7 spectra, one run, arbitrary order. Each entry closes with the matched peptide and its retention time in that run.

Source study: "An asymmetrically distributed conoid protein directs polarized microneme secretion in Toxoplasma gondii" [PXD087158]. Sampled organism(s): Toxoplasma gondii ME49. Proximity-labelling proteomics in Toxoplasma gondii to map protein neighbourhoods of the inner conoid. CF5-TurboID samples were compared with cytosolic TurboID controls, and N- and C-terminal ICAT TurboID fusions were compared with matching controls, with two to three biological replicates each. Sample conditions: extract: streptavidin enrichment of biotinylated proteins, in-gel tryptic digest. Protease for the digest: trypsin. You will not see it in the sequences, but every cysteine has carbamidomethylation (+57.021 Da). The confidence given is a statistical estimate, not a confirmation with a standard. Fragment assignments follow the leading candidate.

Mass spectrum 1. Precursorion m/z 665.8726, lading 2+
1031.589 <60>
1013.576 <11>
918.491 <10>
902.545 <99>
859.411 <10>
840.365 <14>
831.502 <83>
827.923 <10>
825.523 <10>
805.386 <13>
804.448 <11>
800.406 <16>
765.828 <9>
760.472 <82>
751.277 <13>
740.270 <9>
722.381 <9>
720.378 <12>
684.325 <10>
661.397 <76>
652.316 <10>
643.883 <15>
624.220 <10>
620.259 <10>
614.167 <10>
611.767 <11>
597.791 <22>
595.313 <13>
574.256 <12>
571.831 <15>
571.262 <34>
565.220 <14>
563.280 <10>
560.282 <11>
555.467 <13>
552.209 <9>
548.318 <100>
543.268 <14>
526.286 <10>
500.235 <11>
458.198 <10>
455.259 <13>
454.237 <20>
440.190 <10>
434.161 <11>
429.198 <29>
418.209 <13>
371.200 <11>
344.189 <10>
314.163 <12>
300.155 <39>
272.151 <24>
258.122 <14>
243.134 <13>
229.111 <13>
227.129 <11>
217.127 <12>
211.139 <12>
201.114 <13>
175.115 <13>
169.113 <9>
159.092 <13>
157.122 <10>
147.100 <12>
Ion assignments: 243.134: IE internal, 300.155: b_3, 429.198: b_4, 500.235: b_5, 548.318: y_4, 661.397: y_5, 760.472: y_6, 831.502: y_7, 902.545: y_8, 1013.576: y_9-H2O, 1031.589: y_9
Proposed sequence: ADIEAAVLPYLR (prob. 0.99)
Retention time: 70.8 min

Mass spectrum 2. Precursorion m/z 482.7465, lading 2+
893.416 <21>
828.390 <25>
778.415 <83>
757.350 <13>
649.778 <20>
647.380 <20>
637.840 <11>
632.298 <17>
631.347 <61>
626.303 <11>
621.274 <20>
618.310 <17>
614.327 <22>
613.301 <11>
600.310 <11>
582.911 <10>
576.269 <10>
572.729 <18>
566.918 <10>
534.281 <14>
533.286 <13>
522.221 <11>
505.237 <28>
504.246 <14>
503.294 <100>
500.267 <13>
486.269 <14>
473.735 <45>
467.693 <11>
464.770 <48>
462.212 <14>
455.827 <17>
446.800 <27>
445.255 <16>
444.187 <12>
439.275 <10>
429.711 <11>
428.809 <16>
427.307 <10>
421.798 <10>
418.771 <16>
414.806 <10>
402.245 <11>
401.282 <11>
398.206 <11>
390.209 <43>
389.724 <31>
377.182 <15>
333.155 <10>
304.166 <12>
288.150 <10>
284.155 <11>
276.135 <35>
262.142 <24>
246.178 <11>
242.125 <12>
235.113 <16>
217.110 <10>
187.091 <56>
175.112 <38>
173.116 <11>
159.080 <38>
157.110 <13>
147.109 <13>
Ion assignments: 157.110: y_1-H2O, 390.209: y_3, 444.187: b_4-H2O, 473.735: p-H2O^2, 486.269: y_4-NH3, 503.294: y_4, 504.246: DFQI internal, 614.327: y_5-NH3, 631.347: y_5, 778.415: y_6
Proposed sequence: ADFQIQSR (prob. 0.99)
Retention time: 22.6 min

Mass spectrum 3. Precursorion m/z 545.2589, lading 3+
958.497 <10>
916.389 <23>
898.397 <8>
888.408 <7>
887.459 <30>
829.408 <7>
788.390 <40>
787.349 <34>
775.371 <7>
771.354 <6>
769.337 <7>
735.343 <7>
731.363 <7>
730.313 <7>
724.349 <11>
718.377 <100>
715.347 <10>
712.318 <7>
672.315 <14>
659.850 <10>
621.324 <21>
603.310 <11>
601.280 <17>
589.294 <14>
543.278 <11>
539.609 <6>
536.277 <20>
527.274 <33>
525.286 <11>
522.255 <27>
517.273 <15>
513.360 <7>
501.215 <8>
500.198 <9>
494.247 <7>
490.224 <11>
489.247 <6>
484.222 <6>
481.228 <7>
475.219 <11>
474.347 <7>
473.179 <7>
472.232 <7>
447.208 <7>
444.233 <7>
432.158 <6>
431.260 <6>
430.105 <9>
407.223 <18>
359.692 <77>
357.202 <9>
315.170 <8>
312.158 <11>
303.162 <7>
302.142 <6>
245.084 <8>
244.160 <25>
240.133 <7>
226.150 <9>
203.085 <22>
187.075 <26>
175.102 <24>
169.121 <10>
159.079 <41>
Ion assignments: 159.079: a_2, 312.158: PVD internal, 359.692: y_6^2, 475.219: PVDY internal, 522.255: y_4, 543.278: b_5, 603.310: y_5-H2O, 621.324: y_5, 672.315: b_6, 715.347: y_12-H2O^2, 718.377: y_6, 724.349: y_12^2, 769.337: b_7-H2O, 787.349: b_7, 829.408: y_7-H2O, 916.389: b_8
Proposed sequence: DAEKVEDEPVDYPK (prob. 0.99)
Likely also present: MAVGQLDEAR (2+), giving 203.085: b_2, 490.224: y_4, 731.363: y_6, 788.390: y_7, 887.459: y_8, 958.497: y_9
Retention time: 28.3 min

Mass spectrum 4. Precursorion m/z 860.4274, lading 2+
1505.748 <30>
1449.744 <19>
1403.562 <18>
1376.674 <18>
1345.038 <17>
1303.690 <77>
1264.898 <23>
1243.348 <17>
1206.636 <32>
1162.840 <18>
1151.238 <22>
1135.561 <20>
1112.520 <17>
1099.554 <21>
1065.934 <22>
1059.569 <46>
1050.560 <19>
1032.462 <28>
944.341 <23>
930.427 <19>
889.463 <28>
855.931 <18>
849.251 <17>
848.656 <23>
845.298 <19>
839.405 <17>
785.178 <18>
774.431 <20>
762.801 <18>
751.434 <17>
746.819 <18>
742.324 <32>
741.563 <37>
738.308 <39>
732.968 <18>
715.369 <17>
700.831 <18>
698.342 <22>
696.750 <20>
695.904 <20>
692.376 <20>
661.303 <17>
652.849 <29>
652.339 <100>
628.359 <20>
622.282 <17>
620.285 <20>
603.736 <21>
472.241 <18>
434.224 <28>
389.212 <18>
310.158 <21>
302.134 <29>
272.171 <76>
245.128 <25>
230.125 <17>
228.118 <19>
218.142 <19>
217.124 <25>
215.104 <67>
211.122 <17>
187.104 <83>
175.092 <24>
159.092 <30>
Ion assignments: 215.104: b_2, 302.134: b_3, 434.224: y_4, 774.431: y_7, 889.463: y_8, 1059.569: y_10, 1206.636: y_11, 1303.690: y_12, 1505.748: y_14
Proposed sequence: DVSDPFGLDNLLSEAK (prob. 0.99)
Retention time: 88.0 min

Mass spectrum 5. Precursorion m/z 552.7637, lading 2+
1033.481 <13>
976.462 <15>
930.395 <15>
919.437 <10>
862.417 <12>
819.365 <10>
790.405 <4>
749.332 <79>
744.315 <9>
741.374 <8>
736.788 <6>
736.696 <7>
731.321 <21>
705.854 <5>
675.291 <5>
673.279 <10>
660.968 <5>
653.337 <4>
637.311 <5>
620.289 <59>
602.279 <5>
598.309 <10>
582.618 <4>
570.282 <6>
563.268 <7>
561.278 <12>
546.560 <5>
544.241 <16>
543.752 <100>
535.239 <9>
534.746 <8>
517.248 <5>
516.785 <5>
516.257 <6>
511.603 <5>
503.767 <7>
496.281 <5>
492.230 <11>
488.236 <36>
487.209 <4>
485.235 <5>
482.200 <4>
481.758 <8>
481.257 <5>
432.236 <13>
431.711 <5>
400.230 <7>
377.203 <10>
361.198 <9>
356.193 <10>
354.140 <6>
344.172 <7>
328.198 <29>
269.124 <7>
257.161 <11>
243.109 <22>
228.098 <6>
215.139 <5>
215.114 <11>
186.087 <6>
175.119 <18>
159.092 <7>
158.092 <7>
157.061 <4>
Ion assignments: 158.092: a_3, 186.087: b_3, 215.114: a_4, 243.109: b_4, 328.198: a_5, 356.193: b_5, 377.203: y_3, 431.711: y_8^2, 485.235: b_6, 492.230: y_4, 517.248: y_11^2, 543.752: p-H2O^2, 563.268: y_5, 602.279: y_6-H2O, 620.289: y_6, 731.321: y_7-H2O, 749.332: y_7, 862.417: y_8, 919.437: y_9, 976.462: y_10, 1033.481: y_11
Proposed sequence: AGGGLEGADTEK (prob. 0.99)
Retention time: 11.9 min

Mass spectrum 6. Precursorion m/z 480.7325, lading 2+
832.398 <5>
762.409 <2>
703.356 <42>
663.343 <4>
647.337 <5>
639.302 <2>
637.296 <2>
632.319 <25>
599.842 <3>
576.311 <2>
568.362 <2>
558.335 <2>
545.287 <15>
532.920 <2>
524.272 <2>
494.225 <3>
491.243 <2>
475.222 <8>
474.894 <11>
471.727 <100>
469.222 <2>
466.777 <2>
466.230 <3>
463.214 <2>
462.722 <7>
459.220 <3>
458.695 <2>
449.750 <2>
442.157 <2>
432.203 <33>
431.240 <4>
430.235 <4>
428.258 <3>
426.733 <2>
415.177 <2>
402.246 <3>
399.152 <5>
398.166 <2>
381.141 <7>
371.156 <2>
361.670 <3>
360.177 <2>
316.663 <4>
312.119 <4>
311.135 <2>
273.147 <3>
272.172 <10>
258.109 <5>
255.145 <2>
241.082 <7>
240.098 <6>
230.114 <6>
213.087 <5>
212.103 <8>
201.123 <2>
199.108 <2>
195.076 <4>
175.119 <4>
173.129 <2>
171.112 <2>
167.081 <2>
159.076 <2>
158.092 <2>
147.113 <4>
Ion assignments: 158.092: y_1-NH3, 159.076: AS internal, 173.129: SI-CO internal, 175.119: y_1, 201.123: SI internal, 230.114: a_2, 240.098: b_2-H2O, 241.082: b_2-NH3, 255.145: y_2-NH3, 258.109: b_2, 272.172: y_2, 273.147: y_4^2, 311.135: b_3-H2O, 312.119: b_3-NH3, 316.663: y_5^2, 398.166: b_4-H2O, 399.152: b_4-NH3, 415.177: y_3-NH3, 432.203: y_3, 471.727: p-H2O^2, 545.287: y_4, 632.319: y_5, 703.356: y_6, 832.398: y_7
Proposed sequence: QEASICPR (prob. 0.99)
Retention time: 12.5 min

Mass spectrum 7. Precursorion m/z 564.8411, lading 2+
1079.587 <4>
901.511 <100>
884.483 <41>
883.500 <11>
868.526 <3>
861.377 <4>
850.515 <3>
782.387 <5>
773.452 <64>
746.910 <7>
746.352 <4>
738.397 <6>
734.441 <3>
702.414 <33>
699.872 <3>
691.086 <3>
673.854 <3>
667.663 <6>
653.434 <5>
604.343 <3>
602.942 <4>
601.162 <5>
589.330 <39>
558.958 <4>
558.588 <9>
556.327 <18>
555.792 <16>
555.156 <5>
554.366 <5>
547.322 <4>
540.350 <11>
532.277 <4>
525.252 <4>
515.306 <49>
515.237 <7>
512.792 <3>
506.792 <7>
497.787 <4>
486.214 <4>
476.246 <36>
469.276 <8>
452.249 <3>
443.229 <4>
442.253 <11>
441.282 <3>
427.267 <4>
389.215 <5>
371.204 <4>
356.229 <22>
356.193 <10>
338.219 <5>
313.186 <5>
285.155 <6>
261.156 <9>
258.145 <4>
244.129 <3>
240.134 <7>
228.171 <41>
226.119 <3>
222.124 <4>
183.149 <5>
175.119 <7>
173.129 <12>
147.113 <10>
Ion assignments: 147.113: y_1, 228.171: b_2, 244.129: y_2-NH3, 261.156: y_2, 313.186: QAL internal, 338.219: b_3-H2O, 356.229: b_3, 371.204: y_3-H2O, 389.215: y_3, 427.267: b_4, 441.282: KQAL internal, 442.253: y_8-H2O^2, 476.246: y_4, 506.792: y_9-NH3^2, 515.306: y_9^2, 540.350: b_5, 556.327: p-NH3^2, 589.330: y_5, 653.434: b_6, 702.414: y_6, 773.452: y_7, 850.515: b_8-H2O, 868.526: b_8, 883.500: y_8-H2O, 884.483: y_8-NH3, 901.511: y_8
Proposed sequence: VKQALLSQNK (prob. 0.99)
Retention time: 11.9 min